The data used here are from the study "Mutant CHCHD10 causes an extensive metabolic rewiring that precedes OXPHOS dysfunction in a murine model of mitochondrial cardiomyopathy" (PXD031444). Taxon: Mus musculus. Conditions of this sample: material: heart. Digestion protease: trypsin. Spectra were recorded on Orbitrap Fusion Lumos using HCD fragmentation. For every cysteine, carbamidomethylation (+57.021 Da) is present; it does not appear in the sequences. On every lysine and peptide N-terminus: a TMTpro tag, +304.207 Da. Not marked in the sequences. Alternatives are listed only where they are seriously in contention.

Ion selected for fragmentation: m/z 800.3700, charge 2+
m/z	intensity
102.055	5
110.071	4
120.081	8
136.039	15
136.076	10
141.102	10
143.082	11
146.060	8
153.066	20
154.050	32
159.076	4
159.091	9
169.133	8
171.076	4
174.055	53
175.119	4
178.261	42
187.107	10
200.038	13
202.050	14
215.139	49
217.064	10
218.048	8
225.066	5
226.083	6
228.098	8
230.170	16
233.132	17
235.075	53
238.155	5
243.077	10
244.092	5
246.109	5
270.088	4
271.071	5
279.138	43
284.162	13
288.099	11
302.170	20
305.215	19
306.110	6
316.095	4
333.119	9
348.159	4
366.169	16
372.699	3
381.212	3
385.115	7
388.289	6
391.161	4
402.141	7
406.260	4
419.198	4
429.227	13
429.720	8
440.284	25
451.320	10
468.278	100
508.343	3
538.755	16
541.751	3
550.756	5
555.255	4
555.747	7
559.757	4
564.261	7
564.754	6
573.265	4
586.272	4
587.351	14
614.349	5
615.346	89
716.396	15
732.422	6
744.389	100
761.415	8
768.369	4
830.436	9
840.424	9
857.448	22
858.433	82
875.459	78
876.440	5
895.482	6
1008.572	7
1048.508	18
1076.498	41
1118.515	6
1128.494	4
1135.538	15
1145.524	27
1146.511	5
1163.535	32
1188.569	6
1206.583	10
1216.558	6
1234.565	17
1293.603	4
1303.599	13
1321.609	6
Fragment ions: 744.389 b3 | 468.278 b1 | 615.346 b2 | 858.433 b4 | 235.075 internal SM(ox) | 215.139 y2-CH4SO | 279.138 y2 | 1076.498 b5 | 1163.535 b6 | 1145.524 b6-H2O | 440.284 a1 | 302.170 y3-CH4SO | 305.215 whole tag | 1048.508 a5 | 1234.565 b7 | 366.169 y3 | 716.396 a3 | 1135.538 a6 | 587.351 a2 | 1303.599 b8-H2O | 288.099 internal W(diox)S-H2O | 1206.583 a7 | 217.064 internal SM(ox)-H2O | 136.076 imm Y | 840.424 b4-H2O | 159.091 imm W | 830.436 a4 | 333.119 internal NW(diox) | 120.081 imm F | 228.098 internal SAS-H2O | 1216.558 b7-H2O | 1321.609 b8 | 226.083 internal EN-H2O | 306.110 internal W(diox)S | 246.109 internal SAS | 102.055 imm E | 244.092 internal EN | 1146.511 b6-NH3 | 768.369 prec-CH4SO 2+ | 159.076 internal SA | 1293.603 a8 | 391.161 internal FEN | 419.198 y4-H2O | 348.159 y3-H2O
Sequence: YFENW(diox)SASM(ox)I, probable
Mods: dioxidation on W5 and oxidation on M9
Monoisotopic mass: 1598.7248 Da
Share of listed intensity explained: 61%
Backbone bonds with an ion: 8 of 9
Neutral mass: 1598.725 Da
Order not shown by the fragments: M9-I10